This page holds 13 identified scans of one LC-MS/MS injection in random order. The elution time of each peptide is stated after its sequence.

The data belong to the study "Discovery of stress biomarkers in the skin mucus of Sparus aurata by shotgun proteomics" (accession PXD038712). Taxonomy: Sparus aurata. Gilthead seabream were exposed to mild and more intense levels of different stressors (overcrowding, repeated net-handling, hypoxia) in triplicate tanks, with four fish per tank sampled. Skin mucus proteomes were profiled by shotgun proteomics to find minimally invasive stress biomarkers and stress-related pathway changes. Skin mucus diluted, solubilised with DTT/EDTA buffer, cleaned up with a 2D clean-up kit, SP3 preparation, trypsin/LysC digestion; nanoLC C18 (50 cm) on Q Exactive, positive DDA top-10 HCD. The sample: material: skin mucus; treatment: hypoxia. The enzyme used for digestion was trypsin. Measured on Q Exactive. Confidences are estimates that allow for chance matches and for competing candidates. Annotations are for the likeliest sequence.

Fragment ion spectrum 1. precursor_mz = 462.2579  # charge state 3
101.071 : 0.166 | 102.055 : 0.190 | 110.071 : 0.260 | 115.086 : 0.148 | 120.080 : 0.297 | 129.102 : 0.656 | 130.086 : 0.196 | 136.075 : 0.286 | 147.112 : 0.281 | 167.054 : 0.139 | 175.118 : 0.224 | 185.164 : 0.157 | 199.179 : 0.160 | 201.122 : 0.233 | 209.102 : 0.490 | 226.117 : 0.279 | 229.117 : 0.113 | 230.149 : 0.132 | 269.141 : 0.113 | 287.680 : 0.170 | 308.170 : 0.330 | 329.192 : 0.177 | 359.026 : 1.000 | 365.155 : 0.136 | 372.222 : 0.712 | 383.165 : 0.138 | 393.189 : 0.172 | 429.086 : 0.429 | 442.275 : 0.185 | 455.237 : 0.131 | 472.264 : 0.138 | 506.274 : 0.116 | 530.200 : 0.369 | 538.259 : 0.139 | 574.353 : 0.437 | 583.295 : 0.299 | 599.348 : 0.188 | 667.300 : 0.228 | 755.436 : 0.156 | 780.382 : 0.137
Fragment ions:
147.112 → y1 +K
574.353 → y5
287.680 → y5^2
209.102 → b2 +AH
308.170 → b3 +V
455.237 → b4 +F
583.295 → b5 +Q
129.102 → y1-H2O
130.086 → y1-NH3
230.149 → y4-H2O^2
101.071 → imm. Q
110.071 → imm. H
120.080 → imm. F
Best candidate: AHVFQIDPTTKK
Estimated probability: 99%
Further peaks fit a co-eluting peptide: AHSSM[+15.9949]VGVNLPQK, 3+, precursor 461.91. Ions: y3 372.222, b4 383.165, b5 530.200, y5 599.348, y7 755.436
Eluted at 44.8 min

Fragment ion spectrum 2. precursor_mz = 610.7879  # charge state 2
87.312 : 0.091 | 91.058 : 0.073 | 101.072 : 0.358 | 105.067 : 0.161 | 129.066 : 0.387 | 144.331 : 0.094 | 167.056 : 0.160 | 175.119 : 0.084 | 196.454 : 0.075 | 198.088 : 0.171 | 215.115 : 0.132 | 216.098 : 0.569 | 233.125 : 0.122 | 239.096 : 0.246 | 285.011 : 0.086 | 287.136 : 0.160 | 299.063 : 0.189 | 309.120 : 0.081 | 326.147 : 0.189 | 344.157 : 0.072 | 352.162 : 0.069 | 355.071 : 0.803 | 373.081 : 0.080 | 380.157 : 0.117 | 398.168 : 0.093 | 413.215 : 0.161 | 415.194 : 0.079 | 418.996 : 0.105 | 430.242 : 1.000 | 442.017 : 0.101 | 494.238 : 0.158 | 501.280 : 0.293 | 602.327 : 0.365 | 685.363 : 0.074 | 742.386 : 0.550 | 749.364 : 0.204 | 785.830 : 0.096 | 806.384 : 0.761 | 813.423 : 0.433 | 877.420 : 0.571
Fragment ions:
175.119 → y1 +R
430.242 → y4 +PGT
501.280 → y5 +A
602.327 → y6 +T
749.364 → y7 +M[+15.9949]
806.384 → y8 +G
877.420 → y9 +A
129.066 → b2 +GA
216.098 → b3 +S
344.157 → b4 +Q
415.194 → b5 +A
413.215 → y4-NH3
685.363 → y7-CH4SO
742.386 → y8-CH4SO
813.423 → y9-CH4SO
494.238 → y10-H2O^2
198.088 → b3-H2O
326.147 → b4-H2O
398.168 → b5-NH3
101.072 → a2
287.136 → int(ASQ)
Best candidate: GASQAGM[+15.9949]TAPGTR
Estimated probability: 99%
Eluted at 18.3 min

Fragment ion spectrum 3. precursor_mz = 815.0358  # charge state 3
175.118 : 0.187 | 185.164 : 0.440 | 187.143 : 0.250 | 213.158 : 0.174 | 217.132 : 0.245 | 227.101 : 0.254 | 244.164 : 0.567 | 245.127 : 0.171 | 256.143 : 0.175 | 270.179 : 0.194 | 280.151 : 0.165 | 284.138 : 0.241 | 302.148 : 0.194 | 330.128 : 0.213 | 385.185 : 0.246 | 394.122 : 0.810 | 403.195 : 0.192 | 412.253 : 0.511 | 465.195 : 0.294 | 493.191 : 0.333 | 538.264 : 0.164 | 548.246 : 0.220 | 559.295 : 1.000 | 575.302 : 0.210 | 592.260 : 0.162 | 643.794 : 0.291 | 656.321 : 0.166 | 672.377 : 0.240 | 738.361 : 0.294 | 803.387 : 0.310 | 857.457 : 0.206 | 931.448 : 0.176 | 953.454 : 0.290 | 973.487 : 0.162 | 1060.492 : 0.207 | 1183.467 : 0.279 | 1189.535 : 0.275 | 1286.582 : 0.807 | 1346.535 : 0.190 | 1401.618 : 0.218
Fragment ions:
244.164 → y2 +PK
412.253 → y4 +PA
656.321 → y6 +DE
803.387 → y7 +F
931.448 → y8 +Q
1060.492 → y9 +E
1189.535 → y10 +E
1286.582 → y11 +P
643.794 → y11^2
394.122 → b3 +YDD
493.191 → b4 +V
592.260 → b5 +V
465.195 → a4
302.148 → int(PFG)
330.128 → int(DDV)
403.195 → int(PFGT)
Best candidate: YDDVVPFGTYPEEQFDEPAPK
Estimated probability: 99%
Further peaks fit a co-eluting peptide: DDIEEDHLSEYFSQYGEIEK, 3+, precursor 816.02. Ions: y5 575.302, y6 738.361, y8 953.454, b10 1183.467, b11 1346.535
Eluted at 127.1 min

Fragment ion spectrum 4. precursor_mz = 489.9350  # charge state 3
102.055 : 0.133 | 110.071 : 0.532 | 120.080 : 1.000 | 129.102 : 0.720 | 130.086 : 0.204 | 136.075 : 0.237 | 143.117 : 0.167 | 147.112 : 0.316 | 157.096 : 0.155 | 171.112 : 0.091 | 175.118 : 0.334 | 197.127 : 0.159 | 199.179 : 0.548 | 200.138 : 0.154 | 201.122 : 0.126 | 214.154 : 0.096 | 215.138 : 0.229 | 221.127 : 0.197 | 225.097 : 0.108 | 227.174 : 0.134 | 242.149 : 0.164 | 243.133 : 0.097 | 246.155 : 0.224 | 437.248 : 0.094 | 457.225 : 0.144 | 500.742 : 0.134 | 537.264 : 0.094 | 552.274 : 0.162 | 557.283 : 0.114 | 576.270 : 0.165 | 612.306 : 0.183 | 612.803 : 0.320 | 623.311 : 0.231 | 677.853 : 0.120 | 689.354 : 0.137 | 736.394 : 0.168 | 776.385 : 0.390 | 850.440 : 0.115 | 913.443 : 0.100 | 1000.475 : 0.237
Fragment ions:
175.118 → y1 +R
246.155 → y2 +A
576.270 → y5 +NSE
689.354 → y6 +L
776.385 → y7 +S
913.443 → y8 +H
457.225 → y8^2
1000.475 → y9 +S
500.742 → y9^2
557.283 → y10^2 +L
677.853 → y12^2 +LQ
227.174 → b2 +IL
612.306 → y11-H2O^2
612.803 → y11-NH3^2
199.179 → a2
201.122 → int(LS)
214.154 → int(LQ-CO)
225.097 → int(SH)
242.149 → int(LQ)
102.055 → imm. E
110.071 → imm. H
Best candidate: ILQLSHSLNSEAR
Estimated probability: 99%
Eluted at 75.1 min

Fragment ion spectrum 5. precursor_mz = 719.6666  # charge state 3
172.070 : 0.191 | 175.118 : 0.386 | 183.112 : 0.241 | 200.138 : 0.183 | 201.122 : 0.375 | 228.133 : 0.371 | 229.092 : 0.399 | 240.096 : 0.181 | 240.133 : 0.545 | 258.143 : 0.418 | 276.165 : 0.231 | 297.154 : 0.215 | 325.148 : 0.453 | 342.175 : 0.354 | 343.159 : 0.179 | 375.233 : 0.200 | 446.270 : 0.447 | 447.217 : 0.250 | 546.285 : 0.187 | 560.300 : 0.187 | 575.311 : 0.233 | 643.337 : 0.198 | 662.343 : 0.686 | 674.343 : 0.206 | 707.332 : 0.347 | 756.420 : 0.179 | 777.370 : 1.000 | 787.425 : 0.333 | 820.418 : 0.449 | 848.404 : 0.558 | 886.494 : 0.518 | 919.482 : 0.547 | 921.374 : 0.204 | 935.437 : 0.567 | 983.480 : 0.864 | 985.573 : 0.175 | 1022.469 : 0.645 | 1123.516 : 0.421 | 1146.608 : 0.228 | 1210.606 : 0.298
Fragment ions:
175.118 → y1 +R
276.165 → y2 +T
375.233 → y3 +V
446.270 → y4 +A
575.311 → y5 +E
662.343 → y6 +S
777.370 → y7 +D
848.404 → y8 +A
935.437 → y9 +S
1022.469 → y10 +S
1123.516 → y11 +T
258.143 → b3 +GSL
921.374 → b9
240.133 → b3-H2O
183.112 → int(SL-H2O)
201.122 → int(SL)
Best candidate: GSLMGC[+57.0215]SIDITSSADSEAVTR
Estimated probability: 99%
Further peaks fit a co-eluting peptide: INGGIYLM[+15.9949]IDNAK, 2+, precursor 719.37. Ions: b2 228.133, b4 342.175, y4 447.217, y5 560.300, y6 707.332, y7 820.418, y8 983.480, y11 1210.606
Eluted at 100.5 min

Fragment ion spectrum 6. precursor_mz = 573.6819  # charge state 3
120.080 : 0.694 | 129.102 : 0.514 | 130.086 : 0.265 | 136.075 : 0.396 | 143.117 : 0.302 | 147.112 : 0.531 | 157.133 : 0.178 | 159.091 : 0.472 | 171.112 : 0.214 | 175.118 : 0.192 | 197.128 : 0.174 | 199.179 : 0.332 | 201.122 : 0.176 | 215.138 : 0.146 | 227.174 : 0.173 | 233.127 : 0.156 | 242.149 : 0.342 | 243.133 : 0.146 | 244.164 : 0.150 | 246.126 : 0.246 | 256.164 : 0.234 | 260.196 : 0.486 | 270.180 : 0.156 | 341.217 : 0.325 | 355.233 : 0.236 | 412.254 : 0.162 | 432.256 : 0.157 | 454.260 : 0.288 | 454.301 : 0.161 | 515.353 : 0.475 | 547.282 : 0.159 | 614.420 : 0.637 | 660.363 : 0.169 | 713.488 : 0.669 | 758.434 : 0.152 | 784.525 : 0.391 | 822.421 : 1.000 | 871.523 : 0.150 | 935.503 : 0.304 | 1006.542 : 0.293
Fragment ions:
147.112 → y1 +K
260.196 → y2 +L
515.353 → y5 +AAI
614.420 → y6 +V
713.488 → y7 +V
784.525 → y8 +A
227.174 → b2 +LL
822.421 → b7
935.503 → b8 +I
1006.542 → b9 +A
129.102 → y1-H2O
130.086 → y1-NH3
199.179 → a2
143.117 → int(AV-CO)
171.112 → int(AV)
242.149 → int(VAA)
256.164 → int(AAI)
270.180 → int(AVV)
341.217 → int(AVVA)
355.233 → int(VAAI)
159.091 → imm. W
Best candidate: LLWHGTNIAVVAAILK
Estimated probability: 99%
Eluted at 146.4 min

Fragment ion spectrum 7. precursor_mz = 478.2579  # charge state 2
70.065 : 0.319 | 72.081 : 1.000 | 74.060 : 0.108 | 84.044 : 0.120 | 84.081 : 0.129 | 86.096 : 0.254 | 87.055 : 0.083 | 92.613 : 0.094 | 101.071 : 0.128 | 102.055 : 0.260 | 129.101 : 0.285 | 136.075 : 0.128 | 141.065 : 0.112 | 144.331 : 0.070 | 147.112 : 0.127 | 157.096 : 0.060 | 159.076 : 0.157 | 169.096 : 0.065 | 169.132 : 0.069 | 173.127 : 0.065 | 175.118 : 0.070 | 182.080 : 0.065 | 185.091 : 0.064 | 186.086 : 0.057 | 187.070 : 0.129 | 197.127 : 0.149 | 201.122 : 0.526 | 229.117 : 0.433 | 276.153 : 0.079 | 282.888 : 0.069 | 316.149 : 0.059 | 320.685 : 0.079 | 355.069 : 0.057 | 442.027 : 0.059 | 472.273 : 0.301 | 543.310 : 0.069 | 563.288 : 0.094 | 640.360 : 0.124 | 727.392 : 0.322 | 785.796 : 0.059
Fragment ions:
147.112 → y1 +K
276.153 → y2 +E
472.273 → y4 +PV
543.310 → y5 +A
640.360 → y6 +P
320.685 → y6^2
727.392 → y7 +S
229.117 → b2 +VE
316.149 → b3 +S
129.101 → y1-H2O
201.122 → a2
157.096 → int(SP-CO)
169.096 → int(PA)
169.132 → int(PV-CO)
185.091 → int(SP)
197.127 → int(PV)
70.065 → imm. P
72.081 → imm. V
84.044 → imm. E-H2O
84.081 → imm. K-NH3
102.055 → imm. E
Best candidate: VESPAPVEK
Estimated probability: 99%
Eluted at 21.1 min

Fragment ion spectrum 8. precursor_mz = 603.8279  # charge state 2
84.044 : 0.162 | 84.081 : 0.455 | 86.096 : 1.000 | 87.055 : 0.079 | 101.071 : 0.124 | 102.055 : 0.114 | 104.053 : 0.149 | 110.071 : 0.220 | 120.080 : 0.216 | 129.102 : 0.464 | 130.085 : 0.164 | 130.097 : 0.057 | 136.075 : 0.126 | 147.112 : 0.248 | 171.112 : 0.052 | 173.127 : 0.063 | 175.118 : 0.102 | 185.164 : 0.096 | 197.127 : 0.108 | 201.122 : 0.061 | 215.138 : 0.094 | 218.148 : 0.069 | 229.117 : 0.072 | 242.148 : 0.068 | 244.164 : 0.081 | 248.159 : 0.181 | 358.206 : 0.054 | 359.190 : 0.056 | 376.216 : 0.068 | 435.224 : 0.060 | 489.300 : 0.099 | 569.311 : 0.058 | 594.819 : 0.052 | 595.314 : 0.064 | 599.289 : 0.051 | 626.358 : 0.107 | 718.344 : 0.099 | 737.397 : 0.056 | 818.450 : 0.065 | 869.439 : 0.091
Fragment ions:
147.112 → y1 +K
248.159 → y2 +T
376.216 → y3 +Q
489.300 → y4 +L
626.358 → y5 +H
869.439 → y7 +DQ
435.224 → y7^2
718.344 → b6
129.102 → y1-H2O
130.085 → y1-NH3
358.206 → y3-H2O
359.190 → y3-NH3
84.044 → a1
197.127 → a2
594.819 → precursor-H2O^2
595.314 → precursor-NH3^2
201.122 → int(LD-CO)
229.117 → int(LD)
242.148 → int(LQ)
84.081 → imm. K-NH3
86.096 → imm. L/I
101.071 → imm. Q
110.071 → imm. H
Best candidate: [-17.0265]-QLLDQHLQTK
Estimated probability: 99%
Eluted at 66.8 min

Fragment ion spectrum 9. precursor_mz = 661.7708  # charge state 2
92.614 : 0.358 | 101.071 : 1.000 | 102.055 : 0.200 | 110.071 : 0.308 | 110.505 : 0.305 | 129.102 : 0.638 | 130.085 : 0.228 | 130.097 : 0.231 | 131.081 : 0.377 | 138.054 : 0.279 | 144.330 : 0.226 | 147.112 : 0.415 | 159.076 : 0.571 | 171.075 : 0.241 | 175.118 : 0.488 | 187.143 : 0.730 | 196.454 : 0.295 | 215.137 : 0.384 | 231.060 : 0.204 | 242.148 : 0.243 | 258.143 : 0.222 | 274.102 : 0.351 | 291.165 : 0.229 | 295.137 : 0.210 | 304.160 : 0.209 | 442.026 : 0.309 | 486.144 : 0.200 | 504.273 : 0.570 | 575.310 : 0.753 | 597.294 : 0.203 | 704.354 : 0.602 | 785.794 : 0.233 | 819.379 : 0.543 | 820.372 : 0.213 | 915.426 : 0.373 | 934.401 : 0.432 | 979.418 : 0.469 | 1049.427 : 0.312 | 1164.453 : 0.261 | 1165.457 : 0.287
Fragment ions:
175.118 → y1 +R
304.160 → y2 +E
504.273 → y4 +SI
575.310 → y5 +A
704.354 → y6 +E
819.379 → y7 +D
934.401 → y8 +D
1049.427 → y9 +D
1164.453 → y10 +D
159.076 → b2 +TG
274.102 → b3 +D
486.144 → b5-H2O
131.081 → a2
102.055 → imm. E
1165.457 → y10+i
Best candidate: TGDDDDEASIER
Estimated probability: 99%
Eluted at 24.8 min

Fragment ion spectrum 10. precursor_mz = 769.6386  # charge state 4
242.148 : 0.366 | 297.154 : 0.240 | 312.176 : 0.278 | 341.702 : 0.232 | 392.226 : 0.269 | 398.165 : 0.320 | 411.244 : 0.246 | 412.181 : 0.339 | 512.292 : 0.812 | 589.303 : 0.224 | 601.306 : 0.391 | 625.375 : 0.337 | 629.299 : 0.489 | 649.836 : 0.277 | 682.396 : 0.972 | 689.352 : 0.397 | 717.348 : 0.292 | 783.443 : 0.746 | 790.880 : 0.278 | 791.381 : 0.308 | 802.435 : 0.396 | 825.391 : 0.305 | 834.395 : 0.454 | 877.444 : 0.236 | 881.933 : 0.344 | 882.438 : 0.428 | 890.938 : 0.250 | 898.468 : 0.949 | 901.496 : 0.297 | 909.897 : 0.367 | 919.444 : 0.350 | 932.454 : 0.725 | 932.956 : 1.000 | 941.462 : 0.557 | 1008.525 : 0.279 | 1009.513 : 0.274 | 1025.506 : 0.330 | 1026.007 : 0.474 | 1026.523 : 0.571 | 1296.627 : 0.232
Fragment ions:
312.176 → y2 +HR
411.244 → y3 +V
512.292 → y4 +T
625.375 → y5 +L
682.396 → y6 +G
341.702 → y6^2
783.443 → y7 +T
392.226 → y7^2
898.468 → y8 +D
1026.523 → y9 +Q
629.299 → b6
1296.627 → b12
717.348 → b13^2 +H
790.880 → b14^2 +F
834.395 → b15^2 +S
890.938 → b16^2 +L
1025.506 → b19^2 +TPA
1008.525 → y9-H2O
589.303 → y11-NH3^2
825.391 → b15-H2O^2
881.933 → b16-H2O^2
932.454 → b17-H2O^2
932.956 → b17-NH3^2
601.306 → a6
242.148 → int(QL)
297.154 → int(PAQ)
412.181 → int(PAQD)
791.381 → b14^2+i
882.438 → b16-H2O^2+i
1026.007 → b19^2+i
Best candidate: YSLAGHPSQNQLHFSLTPAQDTGLTVHR
Estimated probability: 99%
Eluted at 121.8 min

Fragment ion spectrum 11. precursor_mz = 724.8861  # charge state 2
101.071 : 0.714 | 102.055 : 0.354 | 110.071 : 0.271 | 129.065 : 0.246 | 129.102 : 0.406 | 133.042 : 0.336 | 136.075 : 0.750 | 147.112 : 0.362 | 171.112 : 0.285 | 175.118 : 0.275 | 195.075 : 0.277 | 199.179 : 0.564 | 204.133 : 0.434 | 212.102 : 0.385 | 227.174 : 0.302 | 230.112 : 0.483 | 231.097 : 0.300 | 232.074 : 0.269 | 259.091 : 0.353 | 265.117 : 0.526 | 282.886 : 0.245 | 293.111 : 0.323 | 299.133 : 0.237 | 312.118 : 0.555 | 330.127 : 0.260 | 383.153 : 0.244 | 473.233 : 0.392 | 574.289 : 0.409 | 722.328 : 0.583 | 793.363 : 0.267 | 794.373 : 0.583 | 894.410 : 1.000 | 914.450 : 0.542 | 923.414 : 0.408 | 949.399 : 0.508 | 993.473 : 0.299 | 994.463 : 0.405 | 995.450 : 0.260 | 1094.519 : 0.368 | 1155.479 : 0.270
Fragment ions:
147.112 → y1 +K
722.328 → y7
793.363 → y8 +A
894.410 → y9 +T
993.473 → y10 +V
1094.519 → y11 +T
227.174 → b2 +LI
129.102 → y1-H2O
473.233 → y4-H2O
199.179 → a2
212.102 → int(TAG-H2O)
230.112 → int(TAG)
101.071 → imm. Q
102.055 → imm. E
Best candidate: LIQTVTAGSSSQEK
Estimated probability: 99%
Eluted at 29.0 min

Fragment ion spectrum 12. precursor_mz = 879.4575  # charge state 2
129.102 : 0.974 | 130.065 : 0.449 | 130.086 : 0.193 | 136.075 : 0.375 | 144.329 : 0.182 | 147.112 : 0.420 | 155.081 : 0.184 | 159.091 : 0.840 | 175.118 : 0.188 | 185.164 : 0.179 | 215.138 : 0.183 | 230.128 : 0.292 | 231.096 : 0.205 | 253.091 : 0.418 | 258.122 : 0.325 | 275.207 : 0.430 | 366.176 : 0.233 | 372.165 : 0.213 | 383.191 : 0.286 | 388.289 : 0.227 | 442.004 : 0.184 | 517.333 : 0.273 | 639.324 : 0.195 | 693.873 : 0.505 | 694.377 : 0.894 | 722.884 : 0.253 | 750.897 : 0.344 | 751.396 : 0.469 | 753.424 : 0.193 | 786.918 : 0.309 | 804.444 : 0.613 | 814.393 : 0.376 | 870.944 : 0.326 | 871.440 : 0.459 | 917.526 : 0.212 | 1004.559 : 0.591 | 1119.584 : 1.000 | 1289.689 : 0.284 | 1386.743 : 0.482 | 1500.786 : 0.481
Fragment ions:
147.112 → y1 +K
275.207 → y2 +K
388.289 → y3 +I
517.333 → y4 +E
804.444 → y7 +TAD
917.526 → y8 +I
1004.559 → y9 +S
1119.584 → y10 +D
1289.689 → y12 +GL
1386.743 → y13 +P
693.873 → y13^2
1500.786 → y15 +GG
750.897 → y15^2
258.122 → b2 +WA
372.165 → b4 +GG
639.324 → b7 +PGL
129.102 → y1-H2O
130.086 → y1-NH3
230.128 → a2
870.944 → precursor-NH3^2
155.081 → int(GP)
215.138 → int(IT)
383.191 → int(PGLD)
159.091 → imm. W
751.396 → y15^2+i
871.440 → precursor-NH3^2+i
Best candidate: WAGGPGLDSITADEIKK
Estimated probability: 99%
Eluted at 93.7 min

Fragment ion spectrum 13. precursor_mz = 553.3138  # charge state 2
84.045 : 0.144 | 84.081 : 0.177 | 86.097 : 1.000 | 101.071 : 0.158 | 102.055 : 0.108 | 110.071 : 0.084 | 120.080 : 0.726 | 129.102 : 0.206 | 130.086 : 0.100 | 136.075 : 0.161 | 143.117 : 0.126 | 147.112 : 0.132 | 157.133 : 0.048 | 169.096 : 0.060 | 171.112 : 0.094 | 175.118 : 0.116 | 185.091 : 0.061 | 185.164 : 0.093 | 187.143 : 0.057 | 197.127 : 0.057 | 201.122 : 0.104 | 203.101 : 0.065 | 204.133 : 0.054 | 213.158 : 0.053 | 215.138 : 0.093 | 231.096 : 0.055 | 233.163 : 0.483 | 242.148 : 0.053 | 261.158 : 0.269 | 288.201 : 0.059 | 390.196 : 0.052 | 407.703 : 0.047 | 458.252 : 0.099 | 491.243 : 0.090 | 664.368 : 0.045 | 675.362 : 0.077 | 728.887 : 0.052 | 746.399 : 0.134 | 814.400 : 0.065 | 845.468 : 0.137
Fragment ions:
147.112 → y1 +K
390.196 → y3 +NE
491.243 → y4 +T
675.362 → y6 +AI
746.399 → y7 +A
845.468 → y8 +V
261.158 → b2 +FL
129.102 → y1-H2O
130.086 → y1-NH3
233.163 → a2
143.117 → int(VA-CO)
171.112 → int(VA)
185.164 → int(LV-CO)
187.143 → int(IT-CO)
197.127 → int(IT-H2O)
213.158 → int(LV)
215.138 → int(IT)
242.148 → int(VAA)
84.045 → imm. E-H2O
84.081 → imm. K-NH3
86.097 → imm. L/I
102.055 → imm. E
120.080 → imm. F
Best candidate: FLVAAITNEK
Estimated probability: 99%
Eluted at 80.8 min